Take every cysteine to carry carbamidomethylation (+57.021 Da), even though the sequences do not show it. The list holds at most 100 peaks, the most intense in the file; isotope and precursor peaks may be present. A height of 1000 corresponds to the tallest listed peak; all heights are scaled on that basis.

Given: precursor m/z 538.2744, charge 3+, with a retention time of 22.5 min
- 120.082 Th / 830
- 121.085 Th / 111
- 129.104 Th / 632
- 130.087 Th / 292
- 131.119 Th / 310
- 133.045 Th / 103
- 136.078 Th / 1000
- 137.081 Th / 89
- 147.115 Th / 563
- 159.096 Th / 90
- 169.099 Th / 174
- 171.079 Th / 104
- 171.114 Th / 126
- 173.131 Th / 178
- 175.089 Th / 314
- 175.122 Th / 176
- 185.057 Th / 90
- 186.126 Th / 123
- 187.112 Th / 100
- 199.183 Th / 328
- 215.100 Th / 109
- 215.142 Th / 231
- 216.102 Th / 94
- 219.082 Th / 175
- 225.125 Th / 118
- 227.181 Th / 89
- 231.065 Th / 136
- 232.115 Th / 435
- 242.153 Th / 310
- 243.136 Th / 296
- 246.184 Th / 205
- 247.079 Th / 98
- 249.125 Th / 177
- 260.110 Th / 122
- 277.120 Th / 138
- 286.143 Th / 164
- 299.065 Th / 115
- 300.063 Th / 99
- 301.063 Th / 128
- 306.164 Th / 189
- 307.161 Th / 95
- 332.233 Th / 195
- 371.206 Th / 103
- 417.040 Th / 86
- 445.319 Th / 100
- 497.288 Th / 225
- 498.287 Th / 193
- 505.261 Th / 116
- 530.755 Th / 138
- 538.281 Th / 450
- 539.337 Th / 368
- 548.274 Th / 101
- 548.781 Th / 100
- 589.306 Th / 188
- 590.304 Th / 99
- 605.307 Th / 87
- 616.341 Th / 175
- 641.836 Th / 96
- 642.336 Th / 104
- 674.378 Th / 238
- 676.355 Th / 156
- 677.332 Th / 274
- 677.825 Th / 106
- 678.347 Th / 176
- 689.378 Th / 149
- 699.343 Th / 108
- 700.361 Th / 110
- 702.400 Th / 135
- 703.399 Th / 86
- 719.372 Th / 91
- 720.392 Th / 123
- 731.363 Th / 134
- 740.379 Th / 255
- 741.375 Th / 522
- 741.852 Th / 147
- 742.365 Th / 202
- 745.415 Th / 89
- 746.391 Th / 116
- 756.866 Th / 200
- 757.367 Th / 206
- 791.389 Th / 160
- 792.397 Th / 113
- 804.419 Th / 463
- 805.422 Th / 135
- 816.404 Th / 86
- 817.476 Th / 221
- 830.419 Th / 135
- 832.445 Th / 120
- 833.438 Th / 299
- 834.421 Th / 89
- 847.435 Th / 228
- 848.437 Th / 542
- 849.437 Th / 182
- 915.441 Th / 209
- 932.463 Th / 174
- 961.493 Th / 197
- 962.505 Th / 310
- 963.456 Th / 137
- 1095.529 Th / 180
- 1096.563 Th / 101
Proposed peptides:
1. LQEFYQDDELGKK	very high
PTMs: none
Theoretical neutral mass: 1611.7781 Da
Protein: DNA replication licensing factor MCM7 (MCM7, P33993)
Residues: 17-29
Observed mass: 1611.801 Da
Cleavage: one end was not made by the enzyme
Fragment annotation: 147.115 (y1); 332.233 (y3); 445.319 (y4); 804.419 (y7); 1095.529 (y9); 548.274 (y9^2); 242.153 (b2); 129.104 (y1-18); 130.087 (y1-17); 915.441 (y8-17); 677.332 (y11-18^2); 677.825 (y11-17^2); 741.852 (y12-17^2); 225.125 (b2-17); 791.389 (b6-18); 120.082 (imm F); 136.078 (imm Y); 121.085 (imm F+i); 137.081 (imm Y+i); 792.397 (b6-18+i); 805.422 (y7+i)

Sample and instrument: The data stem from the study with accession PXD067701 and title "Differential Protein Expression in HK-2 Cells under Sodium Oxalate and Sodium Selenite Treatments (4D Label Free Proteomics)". The biological source of the sample is Homo sapiens. The sample: strain: HK-2; material: cells. Proteolysis: trypsin. Tandem mass spectra were obtained on Q Exactive by means of HCD fragmentation.